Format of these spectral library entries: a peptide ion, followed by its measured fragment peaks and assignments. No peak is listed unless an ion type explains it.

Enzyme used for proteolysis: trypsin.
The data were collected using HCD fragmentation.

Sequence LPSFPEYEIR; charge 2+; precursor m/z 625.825
120.081, 1.00 "imm F"
136.076, 0.34 "imm Y"
157.097, 0.07 "int PS-CO"
158.093, 0.04 "y1-NH3"
167.081, 0.11 "int PS-H2O"
175.119, 0.23 "y1"
183.150, 0.14 "a2"
185.093, 0.19 "int PS"
199.109, 0.05 "int PE-CO"
211.145, 0.11 "b2"
227.103, 0.06 "int PE"
280.168, 0.05 "b3-H2O"
288.205, 0.11 "y2"
298.177, 0.08 "b3"
314.150, 0.11 "int PSF-H2O"
332.164, 0.07 "int PSF"
403.708, 0.10 "y6++"
417.249, 0.06 "y3"
569.278, 0.06 "y9++"
580.314, 0.10 "y4"
709.357, 0.08 "y5"
789.390, 0.05 "y6-NH3"
806.407, 0.72 "y6"
953.477, 0.15 "y7"
1040.507, 0.36 "y8"
1137.562, 0.10 "y9"
Reliability: 0.99